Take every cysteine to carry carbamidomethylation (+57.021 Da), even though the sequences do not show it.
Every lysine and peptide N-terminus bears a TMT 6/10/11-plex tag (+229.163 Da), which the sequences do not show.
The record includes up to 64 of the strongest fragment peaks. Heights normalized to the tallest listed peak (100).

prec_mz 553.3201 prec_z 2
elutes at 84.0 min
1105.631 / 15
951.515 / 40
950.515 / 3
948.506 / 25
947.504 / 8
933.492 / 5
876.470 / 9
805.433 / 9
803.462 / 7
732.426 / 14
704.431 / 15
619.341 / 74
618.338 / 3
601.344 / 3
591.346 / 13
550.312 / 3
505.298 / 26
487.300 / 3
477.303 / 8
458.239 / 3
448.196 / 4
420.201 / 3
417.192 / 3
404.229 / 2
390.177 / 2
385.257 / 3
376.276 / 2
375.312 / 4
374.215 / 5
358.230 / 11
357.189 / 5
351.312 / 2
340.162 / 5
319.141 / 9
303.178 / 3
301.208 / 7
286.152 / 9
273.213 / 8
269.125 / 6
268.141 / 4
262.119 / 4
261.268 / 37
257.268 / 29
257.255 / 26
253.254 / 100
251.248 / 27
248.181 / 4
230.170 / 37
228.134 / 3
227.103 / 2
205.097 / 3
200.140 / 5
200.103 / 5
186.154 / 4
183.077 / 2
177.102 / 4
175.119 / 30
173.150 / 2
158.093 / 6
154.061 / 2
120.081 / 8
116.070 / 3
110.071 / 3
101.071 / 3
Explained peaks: 101.071 Imm-Q, 120.081 Imm-F, 158.093 y1-17, 175.119 y1, 230.170 cleaved tag, 273.213 a1, 286.152 y2-17, 301.208 b1, 303.178 y2, 319.141 int(GFN), 357.189 y3-17, 358.230 b2, 374.215 y3, 477.303 a3, 487.300 y4, 505.298 b3, 591.346 a4, 601.344 y5, 619.341 b4, 704.431 a5, 732.426 b5, 803.462 b6, 805.433 y7, 1105.631 precursor
Assignment: AGFNIAQR [0.99]
Modified residues: only the fixed ones; Precursor mass error: +1.2 ppm; Share of listed intensity explained: 45%; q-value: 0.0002; From protein: Large subunit ribosomal protein L11e (MGAL_10B041348, A0A8B6DFD0); Position in protein: 136-143; Organism: Mytilus galloprovincialis; Neutral mass: 1104.626 Da

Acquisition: The sample originates from Mytilus galloprovincialis. Recorded for this sample: material: oocytes; multiplexed conditions: seawater control, DMSO 1.5 M, ethylene glycol 1.5 M, each cryoprotectant with flash freezing or monitored slow freezing; fraction: 6. Proteolytic enzyme: trypsin. The data come from LTQ Orbitrap Elite.